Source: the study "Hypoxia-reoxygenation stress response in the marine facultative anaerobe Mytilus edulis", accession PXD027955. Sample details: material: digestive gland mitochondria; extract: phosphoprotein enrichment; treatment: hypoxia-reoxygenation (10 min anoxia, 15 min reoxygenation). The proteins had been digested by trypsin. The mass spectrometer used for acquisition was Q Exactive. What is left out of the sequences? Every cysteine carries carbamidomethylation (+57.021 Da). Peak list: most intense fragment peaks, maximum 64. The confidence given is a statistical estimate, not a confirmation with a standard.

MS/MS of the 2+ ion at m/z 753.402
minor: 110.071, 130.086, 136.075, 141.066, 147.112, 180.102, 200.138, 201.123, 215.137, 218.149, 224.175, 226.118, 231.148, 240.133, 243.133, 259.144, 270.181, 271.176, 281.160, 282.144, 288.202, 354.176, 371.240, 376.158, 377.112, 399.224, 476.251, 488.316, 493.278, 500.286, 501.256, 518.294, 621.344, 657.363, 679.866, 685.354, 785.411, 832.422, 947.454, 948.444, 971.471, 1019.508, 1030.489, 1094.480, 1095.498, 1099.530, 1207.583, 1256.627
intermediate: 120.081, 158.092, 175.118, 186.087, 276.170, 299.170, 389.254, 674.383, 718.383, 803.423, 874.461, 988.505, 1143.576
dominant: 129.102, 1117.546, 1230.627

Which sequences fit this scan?
FKIENAEGETVLR (confidence 0.99)

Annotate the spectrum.
1230.627 [y11], 1117.546 [y10], 988.505 [y9], 276.170 [b2], 674.383 [y6], 803.423 [y7], 874.461 [y8], 120.081 [Imm-F], 389.254 [b3], 175.118 [y1], 158.092 [y1-NH3], 1099.530 [y10-H2O], 679.866 [y12^2], 832.422 [b7], 488.316 [y4], 371.240 [b3-H2O], 271.176 [y2-NH3], 971.471 [y9-NH3], 518.294 [b4], 215.137 [internal-IE-CO], 288.202 [y2], 243.133 [internal-IE], 785.411 [y7-H2O], 259.144 [b2-NH3], 500.286 [b4-H2O], 201.123 [internal-TV]
Probable co-eluting peptide: NAILM(ox)DNPQQFAK (2+, m/z 753.37): 147.112 [y1], 186.087 [b2], 218.149 [y2], 299.170 [b3], 493.278 [y4], 718.383 [y6], 947.454 [y8], 1207.583 [y10]